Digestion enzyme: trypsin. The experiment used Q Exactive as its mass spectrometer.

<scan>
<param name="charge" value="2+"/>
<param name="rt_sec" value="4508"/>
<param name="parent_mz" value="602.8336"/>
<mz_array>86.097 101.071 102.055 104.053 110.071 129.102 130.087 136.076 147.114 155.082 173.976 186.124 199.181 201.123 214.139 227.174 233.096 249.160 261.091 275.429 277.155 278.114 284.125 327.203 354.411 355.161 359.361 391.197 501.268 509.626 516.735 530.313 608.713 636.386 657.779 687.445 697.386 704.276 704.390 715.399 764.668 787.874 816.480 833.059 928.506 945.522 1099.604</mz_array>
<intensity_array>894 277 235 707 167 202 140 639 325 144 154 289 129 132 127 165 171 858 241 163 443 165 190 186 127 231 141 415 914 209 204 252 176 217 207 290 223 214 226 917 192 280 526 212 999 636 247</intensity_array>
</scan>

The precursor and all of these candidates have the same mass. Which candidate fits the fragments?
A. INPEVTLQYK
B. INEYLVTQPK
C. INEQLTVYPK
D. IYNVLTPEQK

IYNVLTPEQK, option D.

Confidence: 0.99
Assignments: [(928.506, "y8"), (715.399, "y6"), (501.268, "y4"), (86.097, "immonium L/I"), (249.160, "a2"), (136.076, "immonium Y"), (277.155, "b2"), (391.197, "b3"), (147.114, "y1"), (101.071, "immonium Q"), (102.055, "immonium E"), (355.161, "int. PEQ"), (704.390, "b6"), (697.386, "y6-H2O"), (129.102, "y1-H2O"), (327.203, "int. NVL"), (278.114, "int. YN"), (130.087, "y1-NH3")]